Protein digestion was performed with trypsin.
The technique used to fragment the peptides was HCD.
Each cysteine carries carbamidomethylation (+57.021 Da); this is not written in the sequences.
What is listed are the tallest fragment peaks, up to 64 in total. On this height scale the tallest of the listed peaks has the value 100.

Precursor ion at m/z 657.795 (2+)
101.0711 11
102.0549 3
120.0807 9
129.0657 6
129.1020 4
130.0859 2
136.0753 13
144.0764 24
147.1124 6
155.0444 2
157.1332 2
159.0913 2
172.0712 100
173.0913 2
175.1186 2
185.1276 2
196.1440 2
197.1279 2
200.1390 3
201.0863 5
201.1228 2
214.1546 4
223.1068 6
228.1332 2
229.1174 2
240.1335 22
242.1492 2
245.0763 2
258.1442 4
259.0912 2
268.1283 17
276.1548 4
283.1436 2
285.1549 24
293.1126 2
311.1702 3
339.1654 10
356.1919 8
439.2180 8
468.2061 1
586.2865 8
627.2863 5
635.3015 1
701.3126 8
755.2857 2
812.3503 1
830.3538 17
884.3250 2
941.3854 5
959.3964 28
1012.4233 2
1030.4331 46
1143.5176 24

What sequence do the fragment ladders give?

In neutral form, the 2+ precursor at m/z 657.795 has a mass of 1313.575 Da.

y ladder, read from the C-terminal end, beginning with water plus a proton (19.018):
y1 147.1124: +128.0946 = K
y2 276.1548: +129.0424 = E
y3 439.2180: +163.0632 = Y
y4 586.2865: +147.0685 = F
y5 701.3126: +115.0261 = D
y6 830.3538: +129.0412 = E
y7 959.3964: +129.0426 = E
y8 1030.4331: +71.0367 = A
y9 1143.5176: +113.0845 = L/I
What remains between the final y ion and the whole peptide (MH+)? 171.07 = a mass that would fit G + N

For the b series, read from the N-terminus and start from a proton (1.007):
b 172.0712: +171.0639 = a mass that would fit G + N
b 285.1549: +113.0837 = L/I
b 356.1919: +71.0370 = A

The steps fix [171.0639]LAEEDFYEK, where a mass stands for residues that they leave open. Mass does not tell L from I, so L stands for either.

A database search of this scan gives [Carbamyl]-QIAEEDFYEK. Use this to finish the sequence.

171.0639: [Carbamyl]-Q, 171.064 by calculation
The peptide's calculated mass is 1313.578 Da.

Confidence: 0.99
Peaks accounted for: 101.0711 (imm Q), 102.0549 (imm E), 120.0807 (imm F), 129.1020 (y1-18), 130.0859 (y1-17), 136.0753 (imm Y), 144.0764 (a1), 147.1124 (y1), 157.1332 (int(IA-28)), 172.0712 (b1), 173.0913 (int(AE-28)), 185.1276 (int(IA)), 201.0863 (int(AE)), 245.0763 (int(ED)), 258.1442 (y2-18), 259.0912 (int(EE)), 268.1283 (b2-17), 276.1548 (y2), 285.1549 (b2), 293.1126 (int(YE)), 339.1654 (b3-17), 356.1919 (b3), 439.2180 (y3), 468.2061 (b4-17), 586.2865 (y4), 701.3126 (y5), 812.3503 (y6-18), 830.3538 (y6), 941.3854 (y7-18), 959.3964 (y7), 1012.4233 (y8-18), 1030.4331 (y8), 1143.5176 (y9)